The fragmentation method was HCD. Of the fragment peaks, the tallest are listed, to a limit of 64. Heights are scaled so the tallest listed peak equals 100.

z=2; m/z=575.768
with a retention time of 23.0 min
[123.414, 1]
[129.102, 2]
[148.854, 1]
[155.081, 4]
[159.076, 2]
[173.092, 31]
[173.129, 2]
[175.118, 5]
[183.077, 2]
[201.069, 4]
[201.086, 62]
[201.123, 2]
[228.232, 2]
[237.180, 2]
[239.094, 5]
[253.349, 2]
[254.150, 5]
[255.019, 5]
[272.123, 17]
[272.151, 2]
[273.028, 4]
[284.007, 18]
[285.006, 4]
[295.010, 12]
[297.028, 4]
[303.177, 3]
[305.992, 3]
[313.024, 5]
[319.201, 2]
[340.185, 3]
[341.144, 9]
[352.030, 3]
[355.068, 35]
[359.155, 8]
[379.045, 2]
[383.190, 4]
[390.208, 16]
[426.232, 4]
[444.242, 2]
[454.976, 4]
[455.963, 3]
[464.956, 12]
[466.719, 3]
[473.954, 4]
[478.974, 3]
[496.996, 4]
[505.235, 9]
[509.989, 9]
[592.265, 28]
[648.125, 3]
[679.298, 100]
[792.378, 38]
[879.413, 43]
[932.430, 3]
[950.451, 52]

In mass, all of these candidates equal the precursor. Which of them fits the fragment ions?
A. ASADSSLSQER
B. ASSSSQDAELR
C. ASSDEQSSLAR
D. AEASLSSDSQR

Best fit: D

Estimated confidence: firm
Fragment ions: {"y1": 175.118, "y2": 303.177, "y3": 390.208, "y4": 505.235, "y5": 592.265, "y6": 679.298, "y7": 792.378, "y8": 879.413, "y9": 950.451, "b2": 201.086, "b3": 272.123, "b4": 359.155, "y9-H2O^2": 466.719, "b2-H2O": 183.077, "b4-H2O": 341.144, "a2": 173.092, "AS internal": 159.076, "SL-CO internal": 173.129, "SL internal": 201.123}